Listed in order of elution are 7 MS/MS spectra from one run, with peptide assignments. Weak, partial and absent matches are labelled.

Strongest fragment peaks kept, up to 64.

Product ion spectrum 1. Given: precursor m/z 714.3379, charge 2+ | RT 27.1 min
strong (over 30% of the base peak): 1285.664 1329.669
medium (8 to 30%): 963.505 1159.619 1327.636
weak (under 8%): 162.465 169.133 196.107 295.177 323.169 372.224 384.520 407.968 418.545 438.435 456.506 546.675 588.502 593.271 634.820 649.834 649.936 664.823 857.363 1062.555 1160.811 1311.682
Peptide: TS[+79.9663]PVSSFNRPAGK (low); or T[+79.9663]SPVSSFNRPAGK (very low)
Matched peaks (best match): y4 372.224 | y9 963.505 | y10 1062.555 | y11 1159.619

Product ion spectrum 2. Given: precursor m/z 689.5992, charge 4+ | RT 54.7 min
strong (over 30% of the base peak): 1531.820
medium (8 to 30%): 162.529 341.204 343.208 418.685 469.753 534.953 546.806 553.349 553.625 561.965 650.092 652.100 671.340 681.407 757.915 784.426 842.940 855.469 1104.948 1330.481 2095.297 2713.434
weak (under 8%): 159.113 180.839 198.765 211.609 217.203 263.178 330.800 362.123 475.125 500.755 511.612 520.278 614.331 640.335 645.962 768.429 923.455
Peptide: SVRPIQSST[+79.9663]TSPAISIHELGHTGATK (low); or SVRPIQSS[+79.9663]TTSPAISIHELGHTGATK (very low); or SVRPIQSSTTS[+79.9663]PAISIHELGHTGATK (very low); or SVRPIQSSTT[+79.9663]SPAISIHELGHTGATK (very low)
Matched peaks (best match): a2 159.113 | b6++ 341.204 | b3 343.208 | b9-H3PO4++ 469.753 | b10-H3PO4++ 520.278 | b5 553.349 | y6 614.331 | y7 671.340 | b6 681.407 | y15-NH3++ 757.915 | b7 768.429 | y8 784.426 | b8 855.469 | y15 1531.820

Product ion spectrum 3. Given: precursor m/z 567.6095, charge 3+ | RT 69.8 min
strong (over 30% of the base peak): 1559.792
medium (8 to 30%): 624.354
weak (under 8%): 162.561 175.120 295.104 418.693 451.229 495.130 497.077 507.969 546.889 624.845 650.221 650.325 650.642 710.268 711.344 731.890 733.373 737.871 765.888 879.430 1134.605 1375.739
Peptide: AS[+79.9663]SQIVRPAPYFER (fairly high); or ASS[+79.9663]QIVRPAPYFER (very low)
Matched peaks (best match): y1 175.120 | y3 451.229 | y10++ 624.354 | y5 711.344 | y12++ 731.890 | y7 879.430 | y9 1134.605 | y11 1375.739

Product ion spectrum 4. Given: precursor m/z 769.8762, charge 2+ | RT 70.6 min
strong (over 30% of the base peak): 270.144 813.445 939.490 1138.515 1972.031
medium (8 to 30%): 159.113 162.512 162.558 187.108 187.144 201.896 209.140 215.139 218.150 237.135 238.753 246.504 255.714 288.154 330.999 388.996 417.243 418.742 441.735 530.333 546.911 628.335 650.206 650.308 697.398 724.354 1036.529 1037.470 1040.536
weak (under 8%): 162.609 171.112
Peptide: SVTLTGS[+79.9663]PDAIQAAK (high)
Matched peaks: a2 159.113 | b2 187.108 | int. TL-CO 187.144 | int. TL 215.139 | y2 218.150 | b3-H2O 270.144 | b3 288.154 | y4 417.243 | y9-H3PO4++ 441.735 | y5 530.333 | b7-H3PO4 628.335 | y8 813.445 | y10-H3PO4 939.490 | y10 1037.470 | y11-H3PO4 1040.536 | y11 1138.515

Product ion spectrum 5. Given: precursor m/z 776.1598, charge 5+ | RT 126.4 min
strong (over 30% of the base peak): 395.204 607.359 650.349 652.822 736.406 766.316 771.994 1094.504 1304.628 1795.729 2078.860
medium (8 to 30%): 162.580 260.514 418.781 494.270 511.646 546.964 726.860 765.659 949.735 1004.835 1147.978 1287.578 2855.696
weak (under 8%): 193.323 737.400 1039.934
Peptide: DKHNHDHQVSHEDDTPWFSIFPIDNEELVYGR (fairly high)
Matched peaks: y3 395.204 | y4 494.270 | y5 607.359 | y11++ 652.822 | y6 736.406 | b17++ 1039.934 | y9 1094.504 | b19-H2O++ 1147.978 | y11 1304.628 | b15 1795.729 | b17 2078.860

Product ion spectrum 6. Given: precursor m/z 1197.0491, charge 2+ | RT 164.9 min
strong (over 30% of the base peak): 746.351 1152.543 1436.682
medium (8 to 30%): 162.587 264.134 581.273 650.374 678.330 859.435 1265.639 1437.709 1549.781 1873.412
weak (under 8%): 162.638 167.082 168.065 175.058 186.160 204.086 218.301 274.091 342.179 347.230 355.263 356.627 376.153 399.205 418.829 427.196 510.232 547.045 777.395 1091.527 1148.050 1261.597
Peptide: S[+79.9663]PPYTAFLGNLPYDVSEDSIK (high)
Matched peaks: b2-H3PO4 167.082 | b3-H3PO4 264.134 | y3 347.230 | int. PYD 376.153 | b4-H3PO4 427.196 | y6 678.330 | b7-H3PO4 746.351 | y7 777.395 | b8-H3PO4 859.435 | precursor-H3PO4++ 1148.050 | y10 1152.543 | y11 1265.639 | y13 1436.682 | y14 1549.781

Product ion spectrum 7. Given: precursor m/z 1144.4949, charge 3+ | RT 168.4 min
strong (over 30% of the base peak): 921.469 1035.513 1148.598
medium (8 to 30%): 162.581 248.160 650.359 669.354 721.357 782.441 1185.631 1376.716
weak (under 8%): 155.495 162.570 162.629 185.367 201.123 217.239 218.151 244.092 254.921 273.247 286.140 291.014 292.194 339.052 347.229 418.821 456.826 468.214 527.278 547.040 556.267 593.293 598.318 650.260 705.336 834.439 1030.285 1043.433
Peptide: IGDLQAAIEDEMES[+79.9663]DDNEDLINSLQDMVTK (fairly high)
Matched peaks: int. SL 201.123 | int. NE 244.092 | y2 248.160 | b3 286.140 | y3 347.229 | b5 527.278 | y5 593.293 | b6 598.318 | b7 669.354 | y6 721.357 | b8 782.441 | y7 834.439 | y8 921.469 | y9 1035.513 | y10 1148.598 | y12 1376.716

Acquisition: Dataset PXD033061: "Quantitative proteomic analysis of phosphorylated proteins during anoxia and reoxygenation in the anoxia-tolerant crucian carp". The sample material stems from Carassius carassius. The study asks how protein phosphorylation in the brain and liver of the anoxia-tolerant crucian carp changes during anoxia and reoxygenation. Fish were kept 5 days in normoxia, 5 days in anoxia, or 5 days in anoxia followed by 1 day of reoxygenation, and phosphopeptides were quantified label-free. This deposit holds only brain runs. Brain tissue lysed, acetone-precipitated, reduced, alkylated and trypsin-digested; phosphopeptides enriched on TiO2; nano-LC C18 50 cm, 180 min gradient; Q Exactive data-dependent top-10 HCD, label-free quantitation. Experimental condition: material: brain; extract: phosphopeptides (TiO2 enrichment). Cleavage enzyme: trypsin. Mass spectrometer: Q Exactive.